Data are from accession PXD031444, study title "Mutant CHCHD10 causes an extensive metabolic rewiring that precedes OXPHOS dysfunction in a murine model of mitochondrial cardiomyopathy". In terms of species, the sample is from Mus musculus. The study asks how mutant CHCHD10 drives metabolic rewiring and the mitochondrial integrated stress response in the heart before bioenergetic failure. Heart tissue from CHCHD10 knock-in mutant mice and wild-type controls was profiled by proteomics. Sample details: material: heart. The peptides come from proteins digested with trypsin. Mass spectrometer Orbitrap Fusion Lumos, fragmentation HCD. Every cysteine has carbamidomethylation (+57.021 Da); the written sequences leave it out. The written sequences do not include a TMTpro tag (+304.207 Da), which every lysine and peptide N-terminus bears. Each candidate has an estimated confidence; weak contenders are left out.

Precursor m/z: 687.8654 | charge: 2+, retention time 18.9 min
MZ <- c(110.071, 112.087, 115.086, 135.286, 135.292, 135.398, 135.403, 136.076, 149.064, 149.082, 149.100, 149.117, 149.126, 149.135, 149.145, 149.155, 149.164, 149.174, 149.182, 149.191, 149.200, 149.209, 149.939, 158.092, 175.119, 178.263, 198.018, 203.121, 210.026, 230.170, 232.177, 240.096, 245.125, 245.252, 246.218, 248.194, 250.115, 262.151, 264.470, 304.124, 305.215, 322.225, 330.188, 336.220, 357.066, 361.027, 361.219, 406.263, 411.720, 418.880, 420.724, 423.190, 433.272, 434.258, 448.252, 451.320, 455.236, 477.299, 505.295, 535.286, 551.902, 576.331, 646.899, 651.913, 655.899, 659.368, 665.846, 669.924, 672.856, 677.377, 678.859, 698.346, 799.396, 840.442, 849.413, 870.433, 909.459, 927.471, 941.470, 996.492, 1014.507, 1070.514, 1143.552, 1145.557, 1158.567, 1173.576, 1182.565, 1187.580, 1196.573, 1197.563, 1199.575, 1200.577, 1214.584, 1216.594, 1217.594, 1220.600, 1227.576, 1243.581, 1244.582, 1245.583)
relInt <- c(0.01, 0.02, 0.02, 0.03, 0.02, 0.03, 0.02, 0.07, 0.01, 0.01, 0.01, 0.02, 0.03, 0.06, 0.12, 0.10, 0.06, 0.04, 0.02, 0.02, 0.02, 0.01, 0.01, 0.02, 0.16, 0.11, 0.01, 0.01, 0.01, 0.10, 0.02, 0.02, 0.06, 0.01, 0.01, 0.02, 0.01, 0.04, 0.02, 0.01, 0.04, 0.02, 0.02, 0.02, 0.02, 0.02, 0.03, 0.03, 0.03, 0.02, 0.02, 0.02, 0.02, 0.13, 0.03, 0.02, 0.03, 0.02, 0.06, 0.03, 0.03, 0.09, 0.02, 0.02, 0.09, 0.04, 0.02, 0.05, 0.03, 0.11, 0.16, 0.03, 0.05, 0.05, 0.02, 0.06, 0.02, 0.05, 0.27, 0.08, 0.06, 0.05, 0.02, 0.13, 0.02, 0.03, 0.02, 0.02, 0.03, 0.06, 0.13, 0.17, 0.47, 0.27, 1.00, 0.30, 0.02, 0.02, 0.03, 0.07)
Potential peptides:
1) EAATYSSVSR | 99%
Modifications: only the fixed ones
Formula: C52[13C]7H96N14[15N]2O21
Precursor error: +3.7 ppm
Taxon: Mus musculus
What each peak is: 175.119 y1, 262.151 y2, 361.219 y3, 448.252 y4, 535.286 y5, 698.346 y6, 799.396 y7, 870.433 y8, 941.470 y9, 434.258 b1, 505.295 b2, 576.331 b3, 677.377 b4, 840.442 b5, 927.471 b6, 1014.507 b7, 158.092 y1-NH3, 245.125 y2-NH3, 659.368 b4-H2O, 909.459 b6-H2O, 996.492 b7-H2O, 406.263 a1, 477.299 a2, 678.859 p-H2O(2+), 423.190 ATYS internal, 112.087 imm(R-NH3), 136.076 imm(Y), 305.215 intact tag